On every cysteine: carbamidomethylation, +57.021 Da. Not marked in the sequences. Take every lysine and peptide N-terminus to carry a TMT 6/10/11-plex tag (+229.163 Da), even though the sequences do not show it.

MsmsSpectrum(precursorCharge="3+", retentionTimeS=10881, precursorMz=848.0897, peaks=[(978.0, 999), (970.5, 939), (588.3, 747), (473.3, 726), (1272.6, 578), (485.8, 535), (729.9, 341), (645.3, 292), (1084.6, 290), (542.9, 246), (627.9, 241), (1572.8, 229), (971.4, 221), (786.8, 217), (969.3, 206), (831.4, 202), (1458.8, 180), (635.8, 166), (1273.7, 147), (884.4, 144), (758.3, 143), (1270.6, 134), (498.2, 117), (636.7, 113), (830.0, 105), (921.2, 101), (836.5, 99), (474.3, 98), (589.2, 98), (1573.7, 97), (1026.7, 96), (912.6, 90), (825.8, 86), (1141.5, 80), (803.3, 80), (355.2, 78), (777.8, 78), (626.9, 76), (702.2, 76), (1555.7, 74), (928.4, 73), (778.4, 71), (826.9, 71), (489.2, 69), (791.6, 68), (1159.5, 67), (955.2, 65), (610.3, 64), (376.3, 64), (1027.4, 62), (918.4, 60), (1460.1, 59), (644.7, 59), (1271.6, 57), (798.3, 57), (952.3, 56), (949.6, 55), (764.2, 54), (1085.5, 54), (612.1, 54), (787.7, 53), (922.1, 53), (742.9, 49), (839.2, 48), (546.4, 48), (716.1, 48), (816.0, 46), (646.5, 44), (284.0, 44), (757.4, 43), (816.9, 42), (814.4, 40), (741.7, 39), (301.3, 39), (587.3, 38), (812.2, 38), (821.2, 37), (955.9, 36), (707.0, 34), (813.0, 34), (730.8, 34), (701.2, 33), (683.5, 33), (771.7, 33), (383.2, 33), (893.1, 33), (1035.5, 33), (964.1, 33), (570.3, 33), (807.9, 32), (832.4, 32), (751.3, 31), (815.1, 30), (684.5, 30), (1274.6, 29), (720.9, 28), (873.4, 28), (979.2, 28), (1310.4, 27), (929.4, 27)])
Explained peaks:
- 978.0: b17++
- 970.5: y7+
- 588.3: y3+
- 473.3: y2+
- 1272.6: b11+
- 485.8: y7++
- 729.9: b12++
- 645.3: b4+
- 1084.6: y8+
- 542.9: y8++
- 627.9: b11-H2O++
- 1572.8: b13+
- 971.4: y7+ iso1
- 786.8: b13++
- 831.4: b6+
- 1458.8: b12+
- 635.8: y9++
- 1273.7: b11+ iso1
- 884.4: b15-H2O++ or b15-NH3++
- 758.3: y5+
- 1270.6: y9+
- 921.2: y15++
- 474.3: y2+ iso1
- 589.2: y3+ iso1
- 1573.7: b13+ iso1
- 912.6: b16-H2O++ or y15-NH3++
- 1141.5: b10-H2O+
- 1555.7: b13-NH3+
- 489.2: b2+
- 1159.5: b10+
- 376.3: y1+
- 918.4: b7+
- 1271.6: y9+ iso1
- 949.6: y16++
- 1085.5: y8+ iso1
- 546.4: b3+
- 646.5: b4+ iso1
- 1035.5: b18++
- 570.3: y3-H2O+
- 832.4: b6+ iso1
- 873.4: y6+
Putative peptide: CVGVGESD[-18.0106]GSIWNPDGIDPK, 0.55 or CVGVGESDGS[-18.0106]IWNPDGIDPK, 0.30
Same sequence; the site is what is uncertain.

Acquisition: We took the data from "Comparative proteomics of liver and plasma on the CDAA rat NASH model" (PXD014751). The specimen is from Rattus norvegicus. Recorded for this sample: strain: Han Wistar (RjHan:WI); time: 12 weeks on diet; diet: CDAA and CSAA animals mixed in one TMT plex. Protein cleavage by trypsin. The peptide ions were fragmented by CID; the mass spectrometer was Orbitrap Fusion Lumos. Fragment m/z values are accurate only to about 0.5.